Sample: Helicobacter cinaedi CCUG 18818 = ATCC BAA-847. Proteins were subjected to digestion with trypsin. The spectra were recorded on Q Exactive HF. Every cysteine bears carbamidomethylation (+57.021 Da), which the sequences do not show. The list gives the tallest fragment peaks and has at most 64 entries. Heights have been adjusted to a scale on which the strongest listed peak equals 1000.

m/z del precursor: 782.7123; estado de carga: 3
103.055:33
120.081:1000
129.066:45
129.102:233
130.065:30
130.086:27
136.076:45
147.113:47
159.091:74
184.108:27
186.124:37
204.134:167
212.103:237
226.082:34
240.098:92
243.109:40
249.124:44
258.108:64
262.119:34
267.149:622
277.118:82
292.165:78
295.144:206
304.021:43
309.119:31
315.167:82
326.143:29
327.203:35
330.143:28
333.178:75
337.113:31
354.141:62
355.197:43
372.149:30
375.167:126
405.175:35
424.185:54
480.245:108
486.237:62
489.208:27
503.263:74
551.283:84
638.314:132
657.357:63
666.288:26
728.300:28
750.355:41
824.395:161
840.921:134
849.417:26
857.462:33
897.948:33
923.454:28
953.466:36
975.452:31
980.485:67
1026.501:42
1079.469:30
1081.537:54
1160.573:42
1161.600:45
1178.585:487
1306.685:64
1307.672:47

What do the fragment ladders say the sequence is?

At charge 3+, a precursor m/z of 782.7123 gives a neutral mass of 2345.115 Da.

y ions in order from the C-terminus, measured from water plus a proton (19.018):
y1 147.113: +128.095 = K
y2 204.134: +57.021 = G
y3 333.178: +129.044 = E
y4 480.245: +147.067 = F
y5 551.283: +71.038 = A
y6 638.314: +87.031 = S
y7 824.395: +186.081 = W
y8 923.454: +99.059 = V
y9 980.485: +57.031 = G
y10 1081.537: +101.052 = T
y11 1178.585: +97.048 = P
y12 1306.685: +128.100 = K
From the last y ion to the whole peptide (MH+): 1039.44 = residues left unassigned

Beginning at a proton (1.007), read the b ions from the N-terminus:
b2 295.144: +294.137 = possibly F + F
b3 424.185: +129.041 = E
b5 666.288: +242.103 = possibly N + Q (order not shown)

b 666.288 plus y 1306.685 differs from the neutral mass plus two protons by 374.16 = residues left unassigned

The steps fix [gap 294.137]E[gap 242.103][gap 374.16]KPTGVWSAFEGK, where a mass stands for residues that they leave open.

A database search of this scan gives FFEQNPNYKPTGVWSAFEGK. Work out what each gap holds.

FF weighs 294.137, for the gap of 294.137.
QN weighs 242.102, for the gap of 242.103.
PNY weighs 374.159, for the gap of 374.16.
Its calculated mass is 2345.112 Da, and the precursor gives 2345.115.

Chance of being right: 99%
Peak assignments: 120.081 F immonium, 129.102 y_1-H2O, 130.086 y_1-NH3, 136.076 Y immonium, 147.113 y_1, 159.091 W immonium, 184.108 internal NP-CO, 186.124 y_2-H2O, 204.134 y_2, 212.103 internal NP, 240.098 internal EQ-H2O, 243.109 internal QN, 249.124 internal FE-CO, 258.108 internal EQ, 267.149 a_2, 277.118 internal FE, 292.165 internal YK, 295.144 b_2, 315.167 y_3-H2O, 327.203 internal KPT, 333.178 y_3, 354.141 internal EQN-H2O, 355.197 internal PTGV, 372.149 internal EQN, 375.167 internal PNY, 405.175 internal FEQ, 424.185 b_3, 480.245 y_4, 489.208 internal NPNY, 503.263 internal PNYK, 551.283 y_5, 638.314 y_6, 666.288 b_5, 824.395 y_7, 840.921 y_15++, 897.948 y_16++, 923.454 y_8, 953.466 y_17-NH3++, 980.485 y_9, 1026.501 y_18++, 1081.537 y_10, 1160.573 y_11-H2O, 1178.585 y_11, 1306.685 y_12